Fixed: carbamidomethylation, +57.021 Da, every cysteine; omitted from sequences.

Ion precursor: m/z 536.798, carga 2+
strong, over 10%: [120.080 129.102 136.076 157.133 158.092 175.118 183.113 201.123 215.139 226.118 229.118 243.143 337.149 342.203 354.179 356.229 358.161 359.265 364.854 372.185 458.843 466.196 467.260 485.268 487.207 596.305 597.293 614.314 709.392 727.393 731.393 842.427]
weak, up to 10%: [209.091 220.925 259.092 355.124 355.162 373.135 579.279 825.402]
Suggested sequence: LDLEENKIV
Match probability: 0.95
Alternative assignments: none in contention
Modified residues: none | Monoisotopic mass: 1071.5812 Da | Bonds covered: 4 of 8 | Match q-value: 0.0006 | Observed mass: 1071.581 Da
Interpreted peaks:
359.265  y3
731.393  y6
229.118  b2
342.203  b3
842.427  b7
825.402  b7-NH3
201.123  a2
355.124  internal EEN-H2O
356.229  internal NKI
358.161  internal DLE
373.135  internal EEN
487.207  internal DLEE

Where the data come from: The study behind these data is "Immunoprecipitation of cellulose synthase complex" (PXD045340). Sample source (organism): Arabidopsis thaliana. 10-day-old seedlings homogenised in Co-IP buffer; 5 mg protein incubated with GFP-Trap A beads, washed, on-bead trypsin digestion with DTT reduction and iodoacetamide alkylation; LC-MS/MS on Q Exactive; Proteome Discoverer 2.4 search. The sample: material: seedlings; genotype: expressing LTi6b-GFP; treatment: control bait LTi6b-GFP; time: 10 days old; extract: GFP-Trap immunoprecipitation, on-bead trypsin digest. Digestion: trypsin. The measurements used Q Exactive as the mass spectrometer and HCD for fragmentation.